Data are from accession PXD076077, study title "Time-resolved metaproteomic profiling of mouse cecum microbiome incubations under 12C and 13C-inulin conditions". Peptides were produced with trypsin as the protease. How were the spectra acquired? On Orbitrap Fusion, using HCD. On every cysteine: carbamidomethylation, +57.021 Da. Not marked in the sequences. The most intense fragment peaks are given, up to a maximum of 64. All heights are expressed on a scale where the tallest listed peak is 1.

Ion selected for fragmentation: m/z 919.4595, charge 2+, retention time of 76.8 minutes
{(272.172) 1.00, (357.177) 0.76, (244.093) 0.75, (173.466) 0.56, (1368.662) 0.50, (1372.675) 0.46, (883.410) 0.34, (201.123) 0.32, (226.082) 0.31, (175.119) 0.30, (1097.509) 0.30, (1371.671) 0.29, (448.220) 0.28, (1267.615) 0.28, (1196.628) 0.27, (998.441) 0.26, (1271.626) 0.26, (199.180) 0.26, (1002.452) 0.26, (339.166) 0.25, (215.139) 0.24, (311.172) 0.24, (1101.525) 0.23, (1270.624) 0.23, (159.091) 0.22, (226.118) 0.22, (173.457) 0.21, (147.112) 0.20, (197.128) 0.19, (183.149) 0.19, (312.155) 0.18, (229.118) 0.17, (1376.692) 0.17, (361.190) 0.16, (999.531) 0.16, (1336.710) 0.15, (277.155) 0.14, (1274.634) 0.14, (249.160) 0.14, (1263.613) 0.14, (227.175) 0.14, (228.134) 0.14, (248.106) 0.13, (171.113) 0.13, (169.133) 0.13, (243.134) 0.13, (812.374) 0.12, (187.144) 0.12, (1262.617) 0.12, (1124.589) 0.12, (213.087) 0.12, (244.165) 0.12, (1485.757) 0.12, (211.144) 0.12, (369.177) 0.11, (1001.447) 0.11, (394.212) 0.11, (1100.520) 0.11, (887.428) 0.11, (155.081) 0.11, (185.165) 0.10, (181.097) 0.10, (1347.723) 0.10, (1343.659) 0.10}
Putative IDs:
- ENLITGLVDAASYNMAR 0.50
- ENLLTGLVDAASYNMAR 0.50
These differ only by I and L, which have the same mass.
Neutral mass: 1836.904 Da
Peak labels for the leading candidate:
ion	m/z
b3	357.177
b2	244.093
y13	1368.662
y8	883.410
b2-H2O	226.082
y1	175.119
y10	1097.509
y12	1267.615
y9	998.441
b3-H2O	339.166
y7	812.374